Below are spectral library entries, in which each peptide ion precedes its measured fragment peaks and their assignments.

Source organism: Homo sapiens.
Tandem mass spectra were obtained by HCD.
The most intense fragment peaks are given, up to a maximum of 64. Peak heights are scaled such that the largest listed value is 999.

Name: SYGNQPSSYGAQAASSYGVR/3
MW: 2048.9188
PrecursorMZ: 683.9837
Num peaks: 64
101.072 299 imm(Q)
120.081 190
129.066 152 internal GA
129.103 123
136.076 586 imm(Y)
167.020 118
169.098 126
173.129 190
175.120 388 y1
187.145 317
199.181 652
200.104 115 internal AQ
201.124 192
203.140 415
213.160 161
215.140 443
223.108 480 a2
227.176 565
242.151 110
247.112 125
251.103 221 b2
257.126 200 internal GAQ
272.173 133
286.177 152
288.204 165
296.161 110
314.172 137
327.204 106
331.210 202 y3
340.259 111
397.210 155
439.195 114
460.734 212 y9-H2O(2+)
470.338 185
494.279 171 y4
533.199 223 b5-NH3
550.227 451 b5
563.282 185
571.786 642
581.306 457 y5
591.763 190
634.324 217
646.328 121
668.339 999 y6
674.362 191
675.350 124
691.308 241
731.403 113
739.376 906 y7
747.394 224
750.858 192 y15(2+)
762.344 123
797.373 120
810.413 892 y8
846.417 150
903.437 216
910.939 156
917.943 106
919.502 227
921.455 117
938.478 246 y9
974.483 137
1066.524 141 y11
1142.562 135
Match probability: 0.99

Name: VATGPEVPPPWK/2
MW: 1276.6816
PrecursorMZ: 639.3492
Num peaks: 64
126.055 37
127.087 59 internal GP-CO
129.102 53 y1-H2O
130.086 43 y1-NH3
136.075 50
143.118 230 a2
147.113 54 y1
155.081 39 internal GP
156.076 33
158.092 26
159.076 47 internal TG
171.113 196 b2
173.092 34 internal AT
175.119 92
195.113 43 internal PP
199.108 52 internal PE-CO
212.102 38
226.154 35
227.103 147 internal PE
230.150 39
244.092 35
246.127 61
258.143 30
272.160 38 b3
284.124 105 internal GPE
284.139 78 internal PW
326.171 145 internal PEV
333.192 56 y2
334.151 37
355.197 34
367.161 35
383.193 37 internal GPEV
385.172 50 internal TGPE
399.202 36
430.245 200 y3
445.746 28
475.261 92 y8(2+)
478.245 54 internal PPPW
493.239 27
496.256 49
500.282 32
527.299 411 y4
532.282 27
537.268 46 b6-H2O
606.341 40
624.351 999 y5
630.324 28
630.812 29
636.337 38 b7-H2O
680.794 31
723.418 97 y6
743.382 41
744.386 54
852.466 30 y7
949.517 72 y8
954.484 39
1004.496 38
1006.537 36 y9
1021.498 34
1067.429 42
1089.568 27 y10-H2O
1107.580 30 y10
1108.580 36 y10 isotope
1204.480 30
Match probability: 0.99